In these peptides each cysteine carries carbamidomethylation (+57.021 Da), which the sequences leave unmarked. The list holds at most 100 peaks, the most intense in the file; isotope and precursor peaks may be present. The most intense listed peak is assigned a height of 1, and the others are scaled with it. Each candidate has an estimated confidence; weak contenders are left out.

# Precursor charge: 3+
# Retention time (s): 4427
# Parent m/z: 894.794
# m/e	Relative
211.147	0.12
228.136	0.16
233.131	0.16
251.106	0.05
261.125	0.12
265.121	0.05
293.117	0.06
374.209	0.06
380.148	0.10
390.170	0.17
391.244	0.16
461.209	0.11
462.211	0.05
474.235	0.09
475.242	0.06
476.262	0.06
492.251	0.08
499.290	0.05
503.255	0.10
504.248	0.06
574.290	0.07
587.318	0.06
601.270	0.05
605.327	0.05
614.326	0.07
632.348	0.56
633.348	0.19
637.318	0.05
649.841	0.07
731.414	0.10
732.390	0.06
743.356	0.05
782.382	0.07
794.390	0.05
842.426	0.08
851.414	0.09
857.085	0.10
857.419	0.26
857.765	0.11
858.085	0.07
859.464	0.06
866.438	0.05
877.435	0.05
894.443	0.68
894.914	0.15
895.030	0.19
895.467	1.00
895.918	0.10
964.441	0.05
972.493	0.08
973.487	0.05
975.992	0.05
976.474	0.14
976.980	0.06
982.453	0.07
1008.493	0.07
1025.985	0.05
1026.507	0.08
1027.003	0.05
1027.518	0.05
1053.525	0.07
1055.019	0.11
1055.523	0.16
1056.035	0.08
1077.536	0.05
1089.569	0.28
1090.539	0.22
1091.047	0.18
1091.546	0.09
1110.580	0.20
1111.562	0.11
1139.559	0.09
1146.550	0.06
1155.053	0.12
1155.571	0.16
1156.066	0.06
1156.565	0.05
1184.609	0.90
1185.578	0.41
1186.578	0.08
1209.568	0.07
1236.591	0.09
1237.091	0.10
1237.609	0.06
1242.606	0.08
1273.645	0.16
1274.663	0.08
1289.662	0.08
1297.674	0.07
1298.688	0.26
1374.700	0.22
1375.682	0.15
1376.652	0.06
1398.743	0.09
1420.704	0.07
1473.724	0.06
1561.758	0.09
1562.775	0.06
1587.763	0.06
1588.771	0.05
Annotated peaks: 211.147: b2, 374.209: b3, 503.255: b4, 574.290: b5, 614.326: y6-H2O, 632.348: y6, 633.348: y6 iso1, 637.318: y12++, 731.414: y7, 794.390: y15++, 842.426: y8-NH3, 857.085: y24+++, 857.419: y24+++ iso1, 859.464: y8, 964.441: b9-H2O, 975.992: y18++, 976.474: b18++, 976.980: b18++ iso1, 982.453: b9, 1025.985: b19++, 1026.507: y19++, 1027.003: y19++ iso1, 1055.019: y20++, 1055.523: y20++ iso1, 1056.035: y20++ iso2, 1077.536: b10-H2O, 1090.539: y21++, 1091.047: y21++ iso1, 1091.546: y21++ iso2, 1110.580: y11, 1146.550: b22++, 1155.053: y22++, 1209.568: b11, 1236.591: y23++, 1237.091: y23++ iso1, 1273.645: y12, 1374.700: y13, 1473.724: y14, 1587.763: y15, 1588.771: y15 iso1
Call: IPYEAGTYSLNVTYGGHQVPGSPFK
Confidence in the match: 0.99
Mods: none
Molecular formula: C124H180N30O37
Monoisotopic mass: 2681.3126 Da
Cleavages seen: 17 of 24
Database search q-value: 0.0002
Taxon: Homo sapiens

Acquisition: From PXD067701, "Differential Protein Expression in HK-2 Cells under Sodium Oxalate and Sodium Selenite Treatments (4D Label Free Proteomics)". The sample under study is from Homo sapiens. Experimental condition: strain: HK-2; material: cells. Proteins were proteolysed with trypsin. Fragmentation was carried out by HCD, with Q Exactive as the instrument.